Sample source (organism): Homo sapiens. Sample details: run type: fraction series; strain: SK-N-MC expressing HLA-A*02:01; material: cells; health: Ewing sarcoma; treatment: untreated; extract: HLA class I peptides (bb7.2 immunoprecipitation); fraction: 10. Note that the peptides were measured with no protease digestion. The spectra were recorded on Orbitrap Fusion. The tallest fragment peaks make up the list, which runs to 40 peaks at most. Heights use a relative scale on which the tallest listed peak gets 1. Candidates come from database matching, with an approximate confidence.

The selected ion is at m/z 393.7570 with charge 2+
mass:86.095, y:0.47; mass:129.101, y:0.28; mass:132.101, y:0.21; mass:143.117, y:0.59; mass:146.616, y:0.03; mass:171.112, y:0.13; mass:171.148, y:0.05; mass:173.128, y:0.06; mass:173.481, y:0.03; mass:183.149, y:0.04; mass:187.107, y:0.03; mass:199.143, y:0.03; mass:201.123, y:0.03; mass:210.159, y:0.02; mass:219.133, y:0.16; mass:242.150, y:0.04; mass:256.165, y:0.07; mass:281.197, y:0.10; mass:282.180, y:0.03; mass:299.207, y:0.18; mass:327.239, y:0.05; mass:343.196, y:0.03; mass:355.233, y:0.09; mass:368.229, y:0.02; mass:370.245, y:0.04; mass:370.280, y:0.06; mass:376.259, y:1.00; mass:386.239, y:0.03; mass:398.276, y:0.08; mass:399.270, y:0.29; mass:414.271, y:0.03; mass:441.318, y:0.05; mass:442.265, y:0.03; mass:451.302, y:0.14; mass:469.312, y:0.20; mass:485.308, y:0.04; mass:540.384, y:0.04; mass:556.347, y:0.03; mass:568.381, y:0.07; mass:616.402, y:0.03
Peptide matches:
1. GLAKVVSL (confidence 99%)
Mods: none
Calculated mass: 785.5011 Da
Mass error: -2.1 ppm
Matched intensity: 54%
Backbone bonds with an ion: 6 of 7
From protein: General transcription factor 3C polypeptide 1 (GTF3C1, Q12789)
Location: 301-308
Protein's organism: Homo sapiens
Annotation: a2+ at 143.117 | Imm-L/I at 86.095 | y1+ at 132.101 | b5+ at 469.312 | int AKV at 299.207 | y2+ at 219.133 | b5-H2O+ at 451.302 | b2+ at 171.112 | int AKVV at 398.276 | b6+ at 568.381 | int KVV at 327.239 | int VV-CO at 171.148 | a5+ at 441.318 | b3+ at 242.150 | a6+ at 540.384 | b4+ at 370.245 | y6+ at 616.402 | int VV at 199.143 | y2-H2O+ at 201.123 | int VS at 187.107 | int KVVS at 414.271